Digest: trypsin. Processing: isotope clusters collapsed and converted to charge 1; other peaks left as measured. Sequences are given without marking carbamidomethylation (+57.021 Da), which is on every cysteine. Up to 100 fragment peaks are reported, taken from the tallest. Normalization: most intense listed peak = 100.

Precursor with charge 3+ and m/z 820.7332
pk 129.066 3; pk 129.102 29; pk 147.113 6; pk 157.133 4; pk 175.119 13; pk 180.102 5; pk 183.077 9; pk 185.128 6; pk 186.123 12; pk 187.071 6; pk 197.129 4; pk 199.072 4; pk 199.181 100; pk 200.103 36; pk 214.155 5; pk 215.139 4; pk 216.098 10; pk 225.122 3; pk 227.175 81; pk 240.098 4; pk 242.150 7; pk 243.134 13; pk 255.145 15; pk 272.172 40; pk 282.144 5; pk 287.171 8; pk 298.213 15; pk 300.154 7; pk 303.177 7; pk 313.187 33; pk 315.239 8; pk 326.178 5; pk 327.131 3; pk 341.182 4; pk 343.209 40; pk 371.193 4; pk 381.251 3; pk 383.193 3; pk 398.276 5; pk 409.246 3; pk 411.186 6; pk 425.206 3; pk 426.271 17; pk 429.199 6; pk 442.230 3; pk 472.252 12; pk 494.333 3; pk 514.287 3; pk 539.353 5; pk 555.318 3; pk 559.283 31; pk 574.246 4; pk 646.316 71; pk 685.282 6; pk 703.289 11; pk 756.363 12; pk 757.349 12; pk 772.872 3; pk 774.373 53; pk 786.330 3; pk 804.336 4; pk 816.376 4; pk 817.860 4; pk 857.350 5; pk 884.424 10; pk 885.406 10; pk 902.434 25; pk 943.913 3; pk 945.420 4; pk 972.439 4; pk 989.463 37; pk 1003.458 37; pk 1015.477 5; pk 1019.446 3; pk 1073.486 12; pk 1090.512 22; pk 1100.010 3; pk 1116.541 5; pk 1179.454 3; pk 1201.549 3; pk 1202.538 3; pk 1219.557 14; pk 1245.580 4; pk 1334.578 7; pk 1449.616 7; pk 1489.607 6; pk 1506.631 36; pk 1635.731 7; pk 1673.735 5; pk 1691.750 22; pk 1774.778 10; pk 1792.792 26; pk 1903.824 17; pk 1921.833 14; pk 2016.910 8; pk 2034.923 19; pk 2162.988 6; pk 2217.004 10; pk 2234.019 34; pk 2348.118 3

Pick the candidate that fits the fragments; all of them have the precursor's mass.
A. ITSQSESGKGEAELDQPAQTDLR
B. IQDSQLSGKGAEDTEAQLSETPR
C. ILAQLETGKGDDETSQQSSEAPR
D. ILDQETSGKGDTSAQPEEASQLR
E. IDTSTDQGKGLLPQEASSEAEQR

C, peptide ILAQLETGKGDDETSQQSSEAPR.

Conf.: 99%
Labelled peaks:
* 175.12 = y1+
* 272.17 = y2+
* 343.21 = y3+
* 472.25 = y4+
* 559.28 = y5+
* 646.32 = y6+
* 774.37 = y7+
* 902.43 = y8+
* 989.46 = y9+
* 1090.51 = y10+
* 1219.56 = y11+
* 1334.58 = y12+
* 1449.62 = y13+
* 1506.63 = y14+
* 817.86 = y15++
* 1691.75 = y16+
* 1792.79 = y17+
* 1921.83 = y18+
* 2034.92 = y19+
* 2162.99 = y20+
* 2234.02 = y21+
* 227.18 = b2+
* 298.21 = b3+
* 426.27 = b4+
* 539.35 = b5+
* 255.15 = y2-NH3+
* 756.36 = y7-H2O+
* 757.35 = y7-NH3+
* 884.42 = y8-H2O+
* 885.41 = y8-NH3+
* 972.44 = y9-NH3+
* 1073.49 = y10-NH3+
* 1201.55 = y11-H2O+
* 1202.54 = y11-NH3+
* 1489.61 = y14-NH3+
* 1673.74 = y16-H2O+
* 1774.78 = y17-H2O+
* 1903.82 = y18-H2O+
* 2016.91 = y19-H2O+
* 2217.00 = y21-NH3+
* 409.25 = b4-NH3+
* 199.18 = a2+
* 398.28 = a4+
* 157.13 = internal LA-CO
* 185.13 = internal LA
* 186.12 = internal GK
* 200.10 = internal AQ
* 214.16 = internal QL-CO
* 215.14 = internal LE-CO
* 216.10 = internal SQ
* 225.12 = internal LE-H2O
* 242.15 = internal QL
* 243.13 = internal LE
* 287.17 = internal TGK
* 313.19 = internal LAQ
* 371.19 = internal QLE
* 442.23 = internal AQLE